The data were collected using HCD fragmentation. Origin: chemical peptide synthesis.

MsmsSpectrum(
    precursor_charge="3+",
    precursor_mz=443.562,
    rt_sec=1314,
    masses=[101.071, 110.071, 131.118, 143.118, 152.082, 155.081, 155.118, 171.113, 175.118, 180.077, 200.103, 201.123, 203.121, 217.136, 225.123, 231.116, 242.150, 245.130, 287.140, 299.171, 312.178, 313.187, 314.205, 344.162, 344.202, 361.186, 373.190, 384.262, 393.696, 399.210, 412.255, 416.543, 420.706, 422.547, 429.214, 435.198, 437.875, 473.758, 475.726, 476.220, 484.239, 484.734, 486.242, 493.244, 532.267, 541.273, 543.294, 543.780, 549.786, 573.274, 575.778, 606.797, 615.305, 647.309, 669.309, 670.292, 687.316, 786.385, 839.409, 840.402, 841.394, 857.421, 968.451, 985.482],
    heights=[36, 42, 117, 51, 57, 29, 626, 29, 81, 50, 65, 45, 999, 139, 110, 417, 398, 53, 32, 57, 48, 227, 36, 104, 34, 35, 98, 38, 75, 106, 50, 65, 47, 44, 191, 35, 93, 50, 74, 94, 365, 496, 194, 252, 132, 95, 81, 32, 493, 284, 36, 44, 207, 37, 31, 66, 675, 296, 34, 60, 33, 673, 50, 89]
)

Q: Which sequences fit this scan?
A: VMLQAVNSSSHR (99%)

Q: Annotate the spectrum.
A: 203.12 = a2, 687.32 = y6, 857.42 = y8, 484.73 = y9-NH3^2, 549.79 = y10^2, 231.12 = b2, 242.15 = internal LQ, 484.24 = y9-H2O^2, 786.39 = y7, 573.27 = y5, 493.24 = y9^2, 313.19 = internal LQA, 615.31 = y11^2, 486.24 = y4, 429.21 = y8^2, 217.14 = internal ML-CO, 399.21 = y3, 344.16 = y6^2, 373.19 = internal MLQ, 541.27 = y10-NH3^2, 985.48 = y9, 175.12 = y1, 543.29 = b5, 393.70 = y7^2, 670.29 = y6-NH3, 200.10 = internal QA, 840.40 = y8-NH3, 299.17 = internal QAV, 245.13 = internal ML, 143.12 = internal AV-CO, 968.45 = y9-NH3, 412.26 = internal LQAV, 312.18 = y2, 420.71 = y8-NH3^2, 606.80 = y11-NH3^2, 110.07 = immonium H, 101.07 = immonium Q, 839.41 = y8-H2O, 344.20 = b3, 287.14 = y5^2, 669.31 = y6-H2O, 171.11 = internal AV

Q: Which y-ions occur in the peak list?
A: y1, y2, y3, y4, y5, y6, y7, y8, y9, y10 and y11.

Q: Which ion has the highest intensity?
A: mz=203.121; ion=a2; description=the first 2 residues (VM), charge 1+, minus CO

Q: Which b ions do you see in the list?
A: b2, b3 and b5.

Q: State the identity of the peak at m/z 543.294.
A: m/z 543.294, ion b5, the first 5 residues (VMLQA), charge 1+.